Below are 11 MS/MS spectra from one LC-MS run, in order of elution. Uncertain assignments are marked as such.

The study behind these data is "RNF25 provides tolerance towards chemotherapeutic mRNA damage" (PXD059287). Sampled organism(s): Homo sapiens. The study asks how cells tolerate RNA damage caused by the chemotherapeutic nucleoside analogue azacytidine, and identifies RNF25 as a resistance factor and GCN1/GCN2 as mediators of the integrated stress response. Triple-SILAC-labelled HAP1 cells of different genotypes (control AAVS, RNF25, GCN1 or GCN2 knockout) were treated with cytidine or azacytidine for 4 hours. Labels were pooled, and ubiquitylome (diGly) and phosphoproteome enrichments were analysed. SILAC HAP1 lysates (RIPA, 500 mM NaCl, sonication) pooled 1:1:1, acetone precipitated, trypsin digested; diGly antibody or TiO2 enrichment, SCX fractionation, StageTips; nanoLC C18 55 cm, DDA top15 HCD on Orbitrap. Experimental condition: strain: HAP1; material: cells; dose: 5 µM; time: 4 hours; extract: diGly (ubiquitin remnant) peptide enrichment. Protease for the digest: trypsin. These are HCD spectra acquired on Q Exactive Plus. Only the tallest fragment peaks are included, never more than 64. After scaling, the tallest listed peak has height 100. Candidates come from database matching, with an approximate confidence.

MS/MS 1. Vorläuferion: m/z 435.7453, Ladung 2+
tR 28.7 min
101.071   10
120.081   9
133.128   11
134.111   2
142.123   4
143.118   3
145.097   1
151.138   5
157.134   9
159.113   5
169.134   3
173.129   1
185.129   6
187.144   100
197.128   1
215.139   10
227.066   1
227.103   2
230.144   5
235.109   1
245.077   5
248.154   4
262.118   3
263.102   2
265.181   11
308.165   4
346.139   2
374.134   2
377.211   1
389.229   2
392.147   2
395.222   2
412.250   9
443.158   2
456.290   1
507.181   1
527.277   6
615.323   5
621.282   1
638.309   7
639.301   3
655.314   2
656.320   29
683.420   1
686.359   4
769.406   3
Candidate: ALAPEYAK[+8.0142]
Est. probability: 0.25
Next best: another sequence or form (0.75)
Ions assigned: 157.134 a2, 185.129 b2, 615.323 y5, 686.359 y6, 308.165 y5^2+, 389.229 y3

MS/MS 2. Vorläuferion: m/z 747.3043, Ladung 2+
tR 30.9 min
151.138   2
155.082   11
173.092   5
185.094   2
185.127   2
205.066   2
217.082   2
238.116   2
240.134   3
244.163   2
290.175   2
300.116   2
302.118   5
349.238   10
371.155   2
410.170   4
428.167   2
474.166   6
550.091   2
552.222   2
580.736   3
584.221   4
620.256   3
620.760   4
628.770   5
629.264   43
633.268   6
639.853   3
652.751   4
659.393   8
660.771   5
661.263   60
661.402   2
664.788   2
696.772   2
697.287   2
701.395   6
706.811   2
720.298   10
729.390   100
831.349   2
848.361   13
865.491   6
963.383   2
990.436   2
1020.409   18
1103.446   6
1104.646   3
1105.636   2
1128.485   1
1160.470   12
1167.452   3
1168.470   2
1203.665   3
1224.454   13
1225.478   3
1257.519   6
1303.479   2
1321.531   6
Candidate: TAPGM[+15.9949]GDQSGC[+125.0477]YR[+10.0083]
Est. probability: 0.90
Next best: none
Ions assigned: 661.263 y11^2+, 629.264 y11-64^2+, 1020.409 y8, 1224.454 y10, 848.361 y6, 1160.470 y10-64, 155.082 b2-18, 720.298 y5, 1103.446 y9-64, 474.166 internal PGM[+15.9949]GD, 1257.519 y11-64, 1321.531 y11, 633.268 y4, 302.118 internal PGM[+15.9949], 173.092 b2, 652.751 y11-17^2+, 584.221 y9^2+, 1167.452 y9, 696.772 y12^2+, 963.383 y7, 185.127 y1, 831.349 y6-17

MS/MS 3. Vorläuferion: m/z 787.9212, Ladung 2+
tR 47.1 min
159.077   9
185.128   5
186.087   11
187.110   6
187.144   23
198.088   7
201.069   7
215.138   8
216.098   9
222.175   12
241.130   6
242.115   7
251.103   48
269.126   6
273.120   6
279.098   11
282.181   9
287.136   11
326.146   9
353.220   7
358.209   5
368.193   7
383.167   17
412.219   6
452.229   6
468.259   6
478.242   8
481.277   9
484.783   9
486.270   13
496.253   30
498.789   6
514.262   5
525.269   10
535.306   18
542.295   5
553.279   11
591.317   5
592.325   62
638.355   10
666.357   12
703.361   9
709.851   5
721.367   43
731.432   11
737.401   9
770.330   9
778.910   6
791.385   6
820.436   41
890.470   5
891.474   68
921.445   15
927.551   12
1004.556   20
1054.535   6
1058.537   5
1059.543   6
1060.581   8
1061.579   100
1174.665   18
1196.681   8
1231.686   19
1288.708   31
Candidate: GAGTGGLGLAVEGPSEAK[+4.0251]
Est. probability: 0.99
Next best: none
Calculated monoisotopic mass: 1573.8250 Da | Intensity explained: 66% | Bonds covered: 12 of 17
Ions assigned: 1061.579 y11, 891.474 y9, 592.325 y6, 721.367 y7, 820.436 y8, 1288.708 y14, 496.253 b7-18, 1004.556 y10, 1231.686 y13, 1174.665 y12, 535.306 y5, 383.167 b6-18, 486.270 a7, 666.357 b9-18, 222.175 y2, 287.136 b4, 553.279 b8-18, 186.087 b3, 703.361 y7-18, 159.077 internal GT, 326.146 b5-18, 216.098 internal GTG, 737.401 b10-18, 242.115 internal GPS, 198.088 internal GTG-18, 273.120 internal GTGG, 778.910 parent-18^2+, 269.126 b4-18, 185.128 internal LA, 514.262 b7

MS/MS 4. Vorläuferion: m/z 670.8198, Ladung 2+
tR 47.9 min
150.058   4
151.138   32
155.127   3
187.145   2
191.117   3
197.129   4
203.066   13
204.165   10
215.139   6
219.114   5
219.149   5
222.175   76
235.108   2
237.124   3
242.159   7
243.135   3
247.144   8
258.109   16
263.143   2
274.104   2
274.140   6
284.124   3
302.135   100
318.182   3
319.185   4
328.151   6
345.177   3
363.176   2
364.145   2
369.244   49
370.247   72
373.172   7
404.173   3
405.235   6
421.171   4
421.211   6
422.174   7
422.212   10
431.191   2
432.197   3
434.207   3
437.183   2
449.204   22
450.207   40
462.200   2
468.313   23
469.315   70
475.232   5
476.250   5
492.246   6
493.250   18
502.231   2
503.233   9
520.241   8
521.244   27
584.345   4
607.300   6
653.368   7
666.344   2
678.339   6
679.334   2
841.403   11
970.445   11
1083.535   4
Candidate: GAEIEYAMAYSK[+8.0142]
Est. probability: 0.80
Next best: another sequence or form (0.20)
Ions assigned: 258.109 b3, 970.445 y8, 841.403 y7, 242.159 y2, 678.339 y6, 607.300 y5, 1083.535 y9, 155.127 y1

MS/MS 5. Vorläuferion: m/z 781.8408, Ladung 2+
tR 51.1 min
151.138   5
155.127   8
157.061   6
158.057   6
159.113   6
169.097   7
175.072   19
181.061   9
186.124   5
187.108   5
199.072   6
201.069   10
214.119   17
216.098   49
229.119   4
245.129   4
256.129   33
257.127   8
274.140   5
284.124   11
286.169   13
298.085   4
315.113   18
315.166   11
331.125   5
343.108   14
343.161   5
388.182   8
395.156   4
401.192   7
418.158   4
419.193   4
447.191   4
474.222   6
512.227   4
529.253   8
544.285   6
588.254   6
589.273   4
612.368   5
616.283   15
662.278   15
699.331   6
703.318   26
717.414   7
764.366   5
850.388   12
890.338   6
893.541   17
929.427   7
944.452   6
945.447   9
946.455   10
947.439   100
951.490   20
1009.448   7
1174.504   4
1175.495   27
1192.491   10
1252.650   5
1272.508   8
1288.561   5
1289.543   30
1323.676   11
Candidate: SSVNC[+125.0477]PFSSQDMK[+8.0142]
Est. probability: 0.90
Next best: none
Ions assigned: 947.439 y8, 216.098 internal SQ, 256.129 b3-18, 1289.543 y10, 1175.495 y9, 703.318 y6, 175.072 b2, 315.113 internal NC[+125.0477]-28, 214.119 internal VN, 616.283 y5, 662.278 internal PFSSQD, 343.108 internal NC[+125.0477], 286.169 y2, 850.388 y7, 155.127 y1, 1272.508 y10-17, 388.182 b4, 529.253 y4, 401.192 y3, 929.427 y8-18, 169.097 internal SV-18, 157.061 b2-18, 474.222 y8^2+, 588.254 y9^2+, 159.113 internal SV-28, 343.161 y6-18^2+, 187.108 internal SV, 274.140 b3, 186.124 internal VN-28, 331.125 internal SQD, 419.193 internal PFSS, 512.227 y4-17, 245.129 internal PF, 418.158 internal SSQD

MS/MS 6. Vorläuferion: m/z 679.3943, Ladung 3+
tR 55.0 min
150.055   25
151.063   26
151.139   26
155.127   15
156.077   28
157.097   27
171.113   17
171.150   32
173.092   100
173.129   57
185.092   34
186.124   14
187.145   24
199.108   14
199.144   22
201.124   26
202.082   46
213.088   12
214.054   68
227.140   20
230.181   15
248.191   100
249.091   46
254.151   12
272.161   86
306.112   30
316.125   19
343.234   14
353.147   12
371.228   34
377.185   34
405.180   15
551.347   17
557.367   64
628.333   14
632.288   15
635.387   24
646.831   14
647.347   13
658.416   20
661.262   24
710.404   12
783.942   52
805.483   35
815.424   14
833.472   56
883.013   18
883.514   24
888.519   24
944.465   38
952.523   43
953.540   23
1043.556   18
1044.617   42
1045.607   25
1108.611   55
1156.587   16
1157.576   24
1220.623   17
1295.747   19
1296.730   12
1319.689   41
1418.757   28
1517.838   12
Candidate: TAVVVGTITDDVR[+6.0201]VQEVPK[+4.0251]
Est. probability: 0.90
Next best: none
Calculated monoisotopic mass: 2035.1559 Da | Intensity explained: 28% | Bonds covered: 6 of 18
Ions assigned: 173.092 b2, 248.191 y2, 272.161 b3, 833.472 y15^2+, 783.942 y14^2+, 371.228 b4, 151.139 y1, 883.514 y16^2+ isotope, 883.013 y16^2+, 230.181 y2-18, 343.234 a4, 254.151 b3-18

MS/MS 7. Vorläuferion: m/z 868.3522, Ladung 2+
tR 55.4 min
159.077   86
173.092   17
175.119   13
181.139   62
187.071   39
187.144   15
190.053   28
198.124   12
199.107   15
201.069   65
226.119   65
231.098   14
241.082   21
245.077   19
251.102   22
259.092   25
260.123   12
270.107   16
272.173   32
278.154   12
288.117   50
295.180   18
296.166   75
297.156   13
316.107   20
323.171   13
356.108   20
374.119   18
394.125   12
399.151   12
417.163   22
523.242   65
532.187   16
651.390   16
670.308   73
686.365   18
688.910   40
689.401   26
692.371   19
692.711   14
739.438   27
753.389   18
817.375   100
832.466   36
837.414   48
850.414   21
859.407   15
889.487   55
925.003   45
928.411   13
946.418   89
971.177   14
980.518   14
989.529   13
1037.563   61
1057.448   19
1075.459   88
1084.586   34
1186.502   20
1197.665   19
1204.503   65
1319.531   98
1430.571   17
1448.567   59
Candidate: TGEEDEEEFFC[+125.0477]NR[+6.0201]
Est. probability: 0.90
Next best: none
Ions assigned: 817.375 y5, 1319.531 y9, 946.418 y6, 1075.459 y7, 159.077 b2, 670.308 y4, 523.242 y3, 1204.503 y8, 181.139 y1, 1448.567 y10, 288.117 b3, 187.071 internal GE, 259.092 internal EE, 417.163 b4, 241.082 internal EE-18, 356.108 internal EED-18, 1186.502 y8-18, 1057.448 y7-18, 245.077 internal ED, 374.119 internal EED, 295.180 y2, 1430.571 y10-18, 532.187 b5, 270.107 b3-18, 231.098 internal EE-28, 928.411 y6-18, 278.154 y2-17, 260.123 a3, 399.151 b4-18

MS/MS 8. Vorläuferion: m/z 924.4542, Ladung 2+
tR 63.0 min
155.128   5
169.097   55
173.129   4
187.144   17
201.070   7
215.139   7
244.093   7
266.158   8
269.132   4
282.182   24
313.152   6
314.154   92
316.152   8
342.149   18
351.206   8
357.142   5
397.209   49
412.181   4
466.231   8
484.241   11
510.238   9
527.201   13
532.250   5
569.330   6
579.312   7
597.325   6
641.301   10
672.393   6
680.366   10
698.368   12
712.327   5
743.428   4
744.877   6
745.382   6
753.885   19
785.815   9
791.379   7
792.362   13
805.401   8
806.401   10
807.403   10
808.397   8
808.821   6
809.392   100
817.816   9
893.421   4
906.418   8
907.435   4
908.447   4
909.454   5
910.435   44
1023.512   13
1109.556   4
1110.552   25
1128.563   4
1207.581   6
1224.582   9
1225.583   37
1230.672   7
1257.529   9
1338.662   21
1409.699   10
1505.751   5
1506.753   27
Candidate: C[+125.0477]IPALDSLTPANEDQK[+8.0142]
Est. probability: 0.90
Next best: none
Ions assigned: 809.392 y7, 314.154 a2, 169.097 internal PA, 397.209 internal PALD, 910.435 y8, 1225.583 y11, 1506.753 y14, 1110.552 y10, 282.182 internal IPA, 1338.662 y12, 753.885 y14^2+, 342.149 b2, 187.144 internal LT-28, 792.362 y7-17, 1023.512 y9, 484.241 internal PALDS, 1409.699 y13, 641.301 y5, 510.238 b4, 266.158 y2-17, 316.152 internal LDS, 201.070 a1, 215.139 internal LT, 244.093 internal NE, 791.379 y7-18, 745.382 y14-18^2+ isotope, 597.325 internal PALDSL, 744.877 y14-18^2+, 155.128 y1, 712.327 y6, 893.421 y8-17, 412.181 internal PANE

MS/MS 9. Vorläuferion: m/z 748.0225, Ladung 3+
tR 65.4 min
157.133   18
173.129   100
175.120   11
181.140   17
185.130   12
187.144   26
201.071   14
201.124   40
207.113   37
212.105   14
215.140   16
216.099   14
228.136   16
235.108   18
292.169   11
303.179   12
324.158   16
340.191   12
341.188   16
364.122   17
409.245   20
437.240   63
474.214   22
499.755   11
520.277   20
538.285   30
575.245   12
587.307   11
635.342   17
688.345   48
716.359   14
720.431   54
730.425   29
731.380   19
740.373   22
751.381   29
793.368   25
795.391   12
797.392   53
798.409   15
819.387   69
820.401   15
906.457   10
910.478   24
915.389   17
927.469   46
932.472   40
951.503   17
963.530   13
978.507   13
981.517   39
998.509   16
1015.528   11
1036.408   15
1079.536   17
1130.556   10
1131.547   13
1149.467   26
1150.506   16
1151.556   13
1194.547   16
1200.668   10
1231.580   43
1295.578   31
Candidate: SFC[+125.0477]SM[+15.9949]AGPNLIAIGSSESAQK selected as M+3
Est. probability: 0.35
Next best: another sequence or form (0.65)
Ions assigned: 207.113 a2, 1149.467 b10, 793.368 y8, 235.108 b2, 906.457 y9

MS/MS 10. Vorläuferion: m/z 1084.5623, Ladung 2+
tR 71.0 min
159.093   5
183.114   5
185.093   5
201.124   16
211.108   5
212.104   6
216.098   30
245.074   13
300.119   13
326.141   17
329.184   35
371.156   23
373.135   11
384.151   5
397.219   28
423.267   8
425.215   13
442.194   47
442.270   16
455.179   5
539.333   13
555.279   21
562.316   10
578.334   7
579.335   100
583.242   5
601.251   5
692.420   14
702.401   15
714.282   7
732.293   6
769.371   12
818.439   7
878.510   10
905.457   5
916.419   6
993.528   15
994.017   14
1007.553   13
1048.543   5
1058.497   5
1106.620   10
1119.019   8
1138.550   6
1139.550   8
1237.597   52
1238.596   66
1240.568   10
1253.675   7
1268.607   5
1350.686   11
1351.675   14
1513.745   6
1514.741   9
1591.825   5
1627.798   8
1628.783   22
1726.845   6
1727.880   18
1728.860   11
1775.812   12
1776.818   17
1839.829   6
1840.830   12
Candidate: TNLIVNYLPQNMTQDELR[+6.0201]
Est. probability: 0.90
Next best: none
Calculated monoisotopic mass: 2167.1039 Da | Intensity explained: 30% | Bonds covered: 8 of 17
Ions assigned: 1238.596 y10 isotope, 1237.597 y10, 329.184 b3, 216.098 b2, 442.270 b4, 1350.686 y11, 373.135 internal QDE, 1728.860 b15-17, 1514.741 y12 isotope, 1627.798 y13, 423.267 y3, 1253.675 b11-17, 818.439 b7, 1726.845 y14, 1513.745 y12

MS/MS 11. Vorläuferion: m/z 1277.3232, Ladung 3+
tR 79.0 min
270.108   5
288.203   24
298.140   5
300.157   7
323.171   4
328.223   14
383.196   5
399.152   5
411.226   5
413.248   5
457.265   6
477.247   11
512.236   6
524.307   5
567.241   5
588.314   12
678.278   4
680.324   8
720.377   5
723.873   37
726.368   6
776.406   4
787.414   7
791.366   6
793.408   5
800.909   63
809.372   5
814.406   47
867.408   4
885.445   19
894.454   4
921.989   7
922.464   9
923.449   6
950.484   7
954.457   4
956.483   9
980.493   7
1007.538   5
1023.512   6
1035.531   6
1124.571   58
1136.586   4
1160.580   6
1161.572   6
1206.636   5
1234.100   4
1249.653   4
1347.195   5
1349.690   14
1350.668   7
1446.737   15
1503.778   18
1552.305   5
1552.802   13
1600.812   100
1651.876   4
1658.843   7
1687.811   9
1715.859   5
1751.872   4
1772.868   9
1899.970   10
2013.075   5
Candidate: TLLEGPDPAELLLM[+15.9949]GSYLGK[+114.0429]PGPPQPAAAPEGQDLR selected as M+1
Est. probability: 0.99
Next best: none
Calculated monoisotopic mass: 3827.9404 Da | Intensity explained: 77% | Bonds covered: 21 of 35
Ions assigned: 1600.812 y16, 800.909 y16^2+, 1124.571 y11, 814.406 y7, 723.873 y14^2+, 288.203 y2, 885.445 y8, 1503.778 y15, 1446.737 y14, 1349.690 y13, 328.223 b3, 1552.802 y29^2+ isotope, 588.314 y5, 477.247 internal PGPPQ, 1899.970 y18, 956.483 y9, 950.484 y18^2+, 921.989 y17^2+, 300.157 internal LEG, 457.265 b4, 1160.580 y22^2+, 1023.512 b10, 726.368 b7, 270.108 internal GPD, 298.140 internal PAE, 524.307 internal PAELL, 399.152 internal EGPD, 411.226 internal PAEL, 2013.075 y19, 1552.305 y29^2+, 1347.195 y25^2+, 894.454 b9, 1234.100 y23^2+, 1136.586 b11, 323.171 internal PPQ